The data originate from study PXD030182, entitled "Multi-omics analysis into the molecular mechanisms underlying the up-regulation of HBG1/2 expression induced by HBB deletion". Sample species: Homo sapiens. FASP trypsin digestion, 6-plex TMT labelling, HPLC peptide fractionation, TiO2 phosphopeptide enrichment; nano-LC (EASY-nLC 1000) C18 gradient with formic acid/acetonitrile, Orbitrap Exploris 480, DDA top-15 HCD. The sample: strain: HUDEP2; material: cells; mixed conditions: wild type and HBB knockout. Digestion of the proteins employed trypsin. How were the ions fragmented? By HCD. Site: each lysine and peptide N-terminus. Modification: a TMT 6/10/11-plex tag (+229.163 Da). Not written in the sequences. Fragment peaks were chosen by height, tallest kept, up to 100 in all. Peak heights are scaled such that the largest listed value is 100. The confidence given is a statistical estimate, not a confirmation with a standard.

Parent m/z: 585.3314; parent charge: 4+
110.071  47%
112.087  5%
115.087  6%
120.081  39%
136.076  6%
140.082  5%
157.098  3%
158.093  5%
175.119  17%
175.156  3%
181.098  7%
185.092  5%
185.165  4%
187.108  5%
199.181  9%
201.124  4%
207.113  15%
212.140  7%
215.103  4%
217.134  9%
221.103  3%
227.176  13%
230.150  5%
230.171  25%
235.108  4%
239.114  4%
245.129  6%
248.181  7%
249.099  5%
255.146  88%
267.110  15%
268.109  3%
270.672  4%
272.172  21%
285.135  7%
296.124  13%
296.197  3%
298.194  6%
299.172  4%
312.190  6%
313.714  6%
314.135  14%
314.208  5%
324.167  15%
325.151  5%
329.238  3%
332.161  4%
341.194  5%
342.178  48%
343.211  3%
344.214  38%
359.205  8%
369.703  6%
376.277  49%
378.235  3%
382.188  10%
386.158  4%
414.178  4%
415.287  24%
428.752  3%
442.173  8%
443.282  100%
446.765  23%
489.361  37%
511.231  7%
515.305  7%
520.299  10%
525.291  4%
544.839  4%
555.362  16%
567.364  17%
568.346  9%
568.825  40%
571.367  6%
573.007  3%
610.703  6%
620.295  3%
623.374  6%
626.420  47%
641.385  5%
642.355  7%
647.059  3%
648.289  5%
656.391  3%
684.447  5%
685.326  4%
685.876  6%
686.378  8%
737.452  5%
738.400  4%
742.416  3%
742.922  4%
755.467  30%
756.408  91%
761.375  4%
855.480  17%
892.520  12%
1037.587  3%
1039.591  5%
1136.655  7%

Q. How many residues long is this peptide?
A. The peptide has 16 residues.

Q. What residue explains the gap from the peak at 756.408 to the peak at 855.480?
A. The match is valine (V): gap 99.072, residue mass 99.068.

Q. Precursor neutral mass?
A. (m/z − 1.00728) × 4 = 2337.296 Da.

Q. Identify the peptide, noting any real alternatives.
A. NVPTDVLSFPFHEHLK
Certainty: 99%

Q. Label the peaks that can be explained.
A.
376.28  y1
489.36  y2
626.42  y3
313.71  y3²⁺
755.47  y4
378.24  y4²⁺
892.52  y5
446.77  y5²⁺
1039.59  y6
520.30  y6²⁺
568.83  y7²⁺
642.36  y8²⁺
685.88  y9²⁺
742.42  y10²⁺
344.21  b1
443.28  b2
641.39  b4
756.41  b5
855.48  b6
737.45  y4-H2O
623.37  b4-H2O
738.40  b5-H2O
1037.59  b8-H2O
415.29  a2
187.11  DV-CO internal
201.12  LS internal
207.11  SF-CO internal
215.10  DV internal
217.13  FP-CO internal
235.11  SF internal
239.11  HE-CO internal
245.13  FP internal
249.10  HE-H2O internal
267.11  HE internal
285.14  FH internal
296.12  PTD-H2O internal
314.14  PTD internal
332.16  SFP internal
382.19  PFH internal
414.18  FHE internal
511.23  PFHE internal
648.29  PFHEH internal
761.38  PFHEHL internal
110.07  Imm-H
120.08  Imm-F
230.17  intact tag
686.38  y9²⁺ isotope
742.92  y10²⁺ isotope

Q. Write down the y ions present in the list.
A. y1, y2, y3, y4, y5, y6, y7, y8, y9 and y10.

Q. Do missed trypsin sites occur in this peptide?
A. No missed cleavages.

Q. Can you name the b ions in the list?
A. b1, b2, b4, b5 and b6.

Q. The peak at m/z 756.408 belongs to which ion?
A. m/z 756.408 = b5; the first 5 residues (NVPTD), charge 1+.